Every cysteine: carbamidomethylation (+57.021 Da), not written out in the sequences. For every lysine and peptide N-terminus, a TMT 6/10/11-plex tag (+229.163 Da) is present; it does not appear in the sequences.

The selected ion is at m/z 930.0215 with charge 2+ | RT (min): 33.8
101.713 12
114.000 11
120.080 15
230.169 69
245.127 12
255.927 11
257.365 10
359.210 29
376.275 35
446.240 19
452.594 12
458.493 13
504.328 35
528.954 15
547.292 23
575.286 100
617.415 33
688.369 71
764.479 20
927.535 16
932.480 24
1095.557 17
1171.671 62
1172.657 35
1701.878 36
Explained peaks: y1 = 376.28, y2 = 504.33, y3 = 617.42, y4 = 764.48, y5 = 927.54, y7 = 1171.67, b1 = 359.21, b2 = 446.24, b3 = 575.29, b4 = 688.37, b6 = 932.48, b7 = 1095.56, a3 = 547.29, int. PF = 245.13, imm(F) = 120.08, intact tag = 230.17
Leading candidate: ESELPFYFLQK (firm, 99%)
Modifications: only the fixed ones
Elemental formula: C84[13C]8H137N15[15N]2O23
Theoretical neutral mass: 1858.0282 Da
Error: +0.1 ppm
Intensity explained: 79%
Bonds covered: 9 of 10
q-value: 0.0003
Measured neutral mass: 1858.028 Da
Order not shown by the fragments: P5-F6

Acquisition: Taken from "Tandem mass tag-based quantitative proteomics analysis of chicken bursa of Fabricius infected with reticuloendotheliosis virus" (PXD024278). organism=Gallus gallus. Sample conditions: strain: specific-pathogen-free chicken; material: bursa of Fabricius; fraction: 5. Protease for the digest: trypsin. Acquisition: HCD on Q Exactive Plus.